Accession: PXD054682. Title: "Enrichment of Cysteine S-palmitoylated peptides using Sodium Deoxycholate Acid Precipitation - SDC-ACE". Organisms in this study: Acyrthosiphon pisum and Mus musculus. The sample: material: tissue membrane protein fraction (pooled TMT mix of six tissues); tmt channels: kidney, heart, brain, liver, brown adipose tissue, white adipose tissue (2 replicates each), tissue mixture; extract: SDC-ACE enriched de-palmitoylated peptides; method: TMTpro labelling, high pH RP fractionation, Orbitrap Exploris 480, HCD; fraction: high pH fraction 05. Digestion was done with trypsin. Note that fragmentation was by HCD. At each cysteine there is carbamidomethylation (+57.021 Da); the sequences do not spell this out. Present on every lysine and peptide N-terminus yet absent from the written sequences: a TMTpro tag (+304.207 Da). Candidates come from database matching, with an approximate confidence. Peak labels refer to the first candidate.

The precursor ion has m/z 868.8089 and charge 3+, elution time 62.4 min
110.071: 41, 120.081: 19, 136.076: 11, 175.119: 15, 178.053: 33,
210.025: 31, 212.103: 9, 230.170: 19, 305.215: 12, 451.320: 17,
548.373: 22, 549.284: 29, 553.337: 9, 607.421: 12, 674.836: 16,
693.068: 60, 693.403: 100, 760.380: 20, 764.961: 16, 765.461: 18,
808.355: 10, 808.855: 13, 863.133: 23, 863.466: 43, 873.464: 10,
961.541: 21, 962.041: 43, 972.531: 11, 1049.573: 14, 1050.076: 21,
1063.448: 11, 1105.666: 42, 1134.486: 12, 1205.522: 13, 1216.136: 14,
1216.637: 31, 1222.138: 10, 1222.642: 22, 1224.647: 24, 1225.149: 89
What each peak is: y1 451.320, y2 607.421, y15^2 1049.573, y13-H2O^2 961.541, y13-NH3^2 962.041, prec-NH3^3 863.133, imm(Y) 136.076, cleaved tag 305.215, prec-NH3^3+i 863.466, y15^2+i 1050.076
Match: SDSAIYRCEVVALNDRK
Match probability: 0.60
Close rivals: another sequence or form (prob. 0.40)